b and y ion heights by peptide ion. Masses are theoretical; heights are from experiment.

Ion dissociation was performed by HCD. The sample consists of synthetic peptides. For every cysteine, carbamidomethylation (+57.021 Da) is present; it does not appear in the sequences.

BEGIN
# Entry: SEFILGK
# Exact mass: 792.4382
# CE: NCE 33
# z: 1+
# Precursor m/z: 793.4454
m/z  relative abundance  ion
147.113  5  y1
204.134  21  y2
217.082  39  b2
317.218  40  y3
364.150  100  b3
430.302  11  y4
477.234  26  b4
577.371  7  y5
590.318  3  b5
END

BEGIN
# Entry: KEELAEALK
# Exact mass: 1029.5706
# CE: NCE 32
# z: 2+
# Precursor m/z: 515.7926
m/z  relative abundance  ion
147.113  86  y1
258.145  14  b2
260.197  34  y2
331.234  45  y3
350.679  4  b6^2
387.187  11  b3
460.277  21  y4
500.271  9  b4
531.314  39  y5
571.309  14  b5
644.398  34  y6
700.351  27  b6
771.388  46  b7
773.440  80  y7
884.472  27  b8
902.483  100  y8
END

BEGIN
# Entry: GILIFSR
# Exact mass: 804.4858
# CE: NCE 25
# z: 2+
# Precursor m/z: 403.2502
m/z  relative abundance  ion
171.113  32  b2
175.119  5  y1
261.655  1  y4^2
262.151  6  y2
284.197  25  b3
318.197  6  y5^2
397.281  1  b4
409.219  85  y3
522.303  78  y4
635.388  100  y5
END

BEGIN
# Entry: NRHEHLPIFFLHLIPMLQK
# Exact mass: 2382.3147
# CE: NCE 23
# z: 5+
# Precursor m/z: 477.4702
m/z  relative abundance  ion
147.113  7  y1
194.631  2  y3^2
275.171  12  y2
295.488  4  b7^3
308.678  29  y5^2
333.182  1  b8^3
337.660  19  b5^2
388.255  59  y3
394.202  72  b6^2
442.728  33  b7^2
490.292  13  y8^2
499.270  65  b8^2
514.609  54  b12^3
519.296  23  y4
532.983  4  y13^3
537.253  2  b4
546.834  8  y9^2
552.304  95  b13^3
572.804  12  b9^2
589.998  100  b14^3
616.349  42  y5
620.368  29  y10^2
622.349  11  b15^3
646.338  6  b10^2
666.029  4  b16^3
674.312  2  b5
693.902  46  y11^2
702.880  13  b11^2
729.433  6  y6
771.410  14  b12^2
787.396  11  b6
827.952  8  b13^2
842.517  7  y7
884.494  12  b14^2
END

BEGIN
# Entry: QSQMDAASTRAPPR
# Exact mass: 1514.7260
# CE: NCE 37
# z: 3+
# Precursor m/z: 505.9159
m/z  relative abundance  ion
175.119  20  y1
216.098  10  b2
272.172  6  y2
298.685  2  y5^2
344.156  1  b3
349.209  5  y6^2
369.224  14  y3
392.725  11  y7^2
428.243  22  y8^2
440.262  15  y4
463.762  100  y9^2
521.275  69  y10^2
586.796  61  y11^2
650.825  23  y12^2
694.341  20  y13^2
END

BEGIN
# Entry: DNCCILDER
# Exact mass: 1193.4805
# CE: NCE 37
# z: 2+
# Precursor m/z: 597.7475
m/z  relative abundance  ion
175.119  20  y1
230.077  18  b2
304.162  100  y2
390.108  13  b3
419.188  22  y3
483.213  1  y7^2
532.273  36  y4
645.357  30  y5
805.387  27  y6
965.418  14  y7
END

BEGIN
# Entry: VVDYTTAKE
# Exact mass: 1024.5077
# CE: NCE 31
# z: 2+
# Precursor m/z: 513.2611
m/z  relative abundance  ion
148.060  3  y1
199.144  36  b2
276.155  14  y2
314.171  14  b3
347.193  8  y3
448.240  9  y4
477.234  1  b4
549.288  15  y5
712.351  18  y6
827.378  100  y7
926.447  21  y8
END

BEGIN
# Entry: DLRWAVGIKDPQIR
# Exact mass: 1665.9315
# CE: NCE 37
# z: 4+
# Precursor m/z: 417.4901
m/z  relative abundance  ion
175.119  12  y1
229.118  5  b2
257.161  4  y4^2
288.203  6  y2
321.672  1  b5^2
378.722  13  y6^2
385.219  19  b3
416.262  3  y3
435.264  2  y7^2
463.775  8  y8^2
513.314  100  y4
571.299  10  b4
628.341  17  y5
642.336  23  b5
756.436  11  y6
END

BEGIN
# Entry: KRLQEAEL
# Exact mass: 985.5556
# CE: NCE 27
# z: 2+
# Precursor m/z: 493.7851
m/z  relative abundance  ion
132.102  25  y1
261.145  8  y2
263.677  2  b4^2
285.203  4  b2
328.198  6  b5^2
332.182  2  y3
363.716  28  b6^2
398.287  2  b3
428.238  100  b7^2
461.224  2  y4
526.346  13  b4
655.389  23  b5
726.426  41  b6
855.468  35  b7
858.468  3  y7
END

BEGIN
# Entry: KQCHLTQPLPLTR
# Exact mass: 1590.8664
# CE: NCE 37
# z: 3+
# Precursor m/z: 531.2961
m/z  relative abundance  ion
175.119  26  y1
243.655  9  y4^2
257.161  2  b2
276.167  4  y2
277.629  6  b4^2
334.171  6  b5^2
384.695  9  b6^2
389.251  7  y3
417.191  2  b3
448.724  8  b7^2
486.303  100  y4
497.250  6  b8^2
554.250  27  b4
599.388  9  y5
667.334  8  b5
696.440  74  y6
768.382  5  b6
824.499  4  y7
896.441  8  b7
925.547  7  y8
1038.631  2  y9
END

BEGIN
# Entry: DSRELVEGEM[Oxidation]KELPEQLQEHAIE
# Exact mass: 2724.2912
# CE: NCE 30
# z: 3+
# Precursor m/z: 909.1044
m/z  relative abundance  ion
148.060  11  y1
261.145  10  y2
332.182  3  y3
359.167  6  b3
469.241  25  y4
488.210  8  b4
508.238  6  b9^2
597.293  19  y10^2
598.283  11  y5
601.294  20  b5
653.836  5  y11^2
700.362  50  b6
710.325  100  b12^2
726.342  17  y6
766.867  85  b13^2
782.404  8  y13^2
829.405  54  b7
839.426  16  y7
855.922  7  y14^2
879.914  10  b15^2
886.427  14  b8
943.944  17  b16^2
967.484  10  y8
1000.486  9  b17^2
1015.469  45  b9
1064.515  11  b18^2
1129.036  29  b19^2
1162.505  28  b10
1193.580  77  y10
1306.664  11  y11
END

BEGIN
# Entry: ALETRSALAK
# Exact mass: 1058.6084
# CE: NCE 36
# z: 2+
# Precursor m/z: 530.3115
m/z  relative abundance  ion
147.113  84  y1
185.128  29  b2
218.150  59  y2
314.171  2  b3
329.680  2  b6^2
331.234  5  y3
365.198  2  b7^2
373.730  11  y7^2
438.251  9  y8^2
489.303  4  y5
494.793  21  y9^2
571.320  9  b5
645.404  7  y6
658.352  20  b6
729.389  82  b7
746.452  27  y7
842.473  100  b8
875.495  70  y8
913.510  69  b9
988.579  6  y9
END